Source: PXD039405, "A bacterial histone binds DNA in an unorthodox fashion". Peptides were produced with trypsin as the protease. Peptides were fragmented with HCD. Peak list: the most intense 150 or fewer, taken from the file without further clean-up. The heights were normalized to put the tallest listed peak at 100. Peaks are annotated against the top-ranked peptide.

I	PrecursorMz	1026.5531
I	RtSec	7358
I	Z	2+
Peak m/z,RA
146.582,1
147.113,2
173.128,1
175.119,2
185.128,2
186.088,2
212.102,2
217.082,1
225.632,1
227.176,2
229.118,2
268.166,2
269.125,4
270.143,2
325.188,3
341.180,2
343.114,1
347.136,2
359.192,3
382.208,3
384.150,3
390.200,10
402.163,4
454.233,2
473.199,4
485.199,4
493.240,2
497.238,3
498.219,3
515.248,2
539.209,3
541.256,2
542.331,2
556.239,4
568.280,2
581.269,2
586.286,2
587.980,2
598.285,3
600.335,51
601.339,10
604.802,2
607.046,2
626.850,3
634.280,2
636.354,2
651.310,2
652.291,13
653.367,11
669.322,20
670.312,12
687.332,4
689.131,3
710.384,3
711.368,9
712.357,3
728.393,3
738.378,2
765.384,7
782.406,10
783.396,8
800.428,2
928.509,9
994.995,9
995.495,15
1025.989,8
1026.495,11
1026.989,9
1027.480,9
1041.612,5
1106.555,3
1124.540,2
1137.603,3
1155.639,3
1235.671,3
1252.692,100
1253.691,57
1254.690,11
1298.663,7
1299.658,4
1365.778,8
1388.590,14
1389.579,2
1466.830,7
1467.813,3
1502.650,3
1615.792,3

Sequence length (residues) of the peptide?
It has 20 residues.

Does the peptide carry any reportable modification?
No.

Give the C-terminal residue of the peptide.
Lysine (K).

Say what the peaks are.
y1 +K	147.113
y4 +GAD	390.200
y6 +PL	600.335
y7 +Q	728.393
y9 +SL	928.509
y10 +L	1041.612
y11 +N	1155.639
y12 +P	1252.692
y12(2+)	626.850
y13 +I	1365.778
y14 +T	1466.830
b2 +IA	185.128
b5 +TDN	515.248
b6 +A	586.286
b7 +T	687.332
b8 +I	800.428
y7-H2O	710.384
y7-NH3	711.368
y12-NH3	1235.671
b3-H2O	268.166
b5-H2O	497.238
b5-NH3	498.219
b6-H2O	568.280
b7-H2O	669.322
b7-NH3	670.312
b8-H2O	782.406
b8-NH3	783.396
internal NA	186.088
internal PN	212.102
internal TD	217.082
internal IPN	325.188
internal ATDN	402.163
internal PLGAD	454.233
internal PNLSLQ	653.367
y6 iso1	601.339
y12 iso1	1253.691
y12 iso2	1254.690

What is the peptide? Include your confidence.
IATDNATIPNLSLQPLGADK - high, 99%

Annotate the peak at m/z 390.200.
m/z 390.200 is assigned as y4, that is, the last 4 residues (GADK), charge 1+.

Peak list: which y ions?
y1, y4, y6, y7, y9, y10, y11, y12, y13 and y14.

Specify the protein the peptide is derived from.
Cytochrome c domain-containing protein (B9G79_12920, A0A1Z3NAA3, Bdellovibrio bacteriovorus), residues 226 to 245.

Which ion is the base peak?
m/z 1252.692 is identified as y12, representing the last 12 residues (PNLSLQPLGADK), charge 1+.